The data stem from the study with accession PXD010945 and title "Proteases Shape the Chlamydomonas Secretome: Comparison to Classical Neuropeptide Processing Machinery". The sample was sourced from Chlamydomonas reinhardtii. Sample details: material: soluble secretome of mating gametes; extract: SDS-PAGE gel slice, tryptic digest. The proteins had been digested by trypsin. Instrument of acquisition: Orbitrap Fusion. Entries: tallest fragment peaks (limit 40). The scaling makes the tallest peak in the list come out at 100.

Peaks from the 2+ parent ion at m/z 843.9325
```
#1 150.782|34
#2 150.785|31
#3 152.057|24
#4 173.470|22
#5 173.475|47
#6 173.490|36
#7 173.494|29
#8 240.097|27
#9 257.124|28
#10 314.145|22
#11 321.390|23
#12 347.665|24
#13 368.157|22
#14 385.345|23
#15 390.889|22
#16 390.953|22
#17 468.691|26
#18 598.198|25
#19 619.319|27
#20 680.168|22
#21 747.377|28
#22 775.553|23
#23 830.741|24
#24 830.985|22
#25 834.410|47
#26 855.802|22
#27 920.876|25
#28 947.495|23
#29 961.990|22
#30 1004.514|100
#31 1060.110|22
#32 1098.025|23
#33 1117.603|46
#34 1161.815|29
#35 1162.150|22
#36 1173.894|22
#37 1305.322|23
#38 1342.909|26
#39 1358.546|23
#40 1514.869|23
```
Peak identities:
1004.514: y10
834.410: y8
1117.603: y11
747.377: y7
619.319: y6
947.495: y9
314.145: b3
Peptide: GQQQQLGLSQGNFGPK
P(correct): 90%
Mods: none
Calculated mass: 1685.8485 Da
Precursor error: +1.1 ppm
Bonds covered: 7 of 15
Residues the ladder does not order: G1-Q3, G11-K16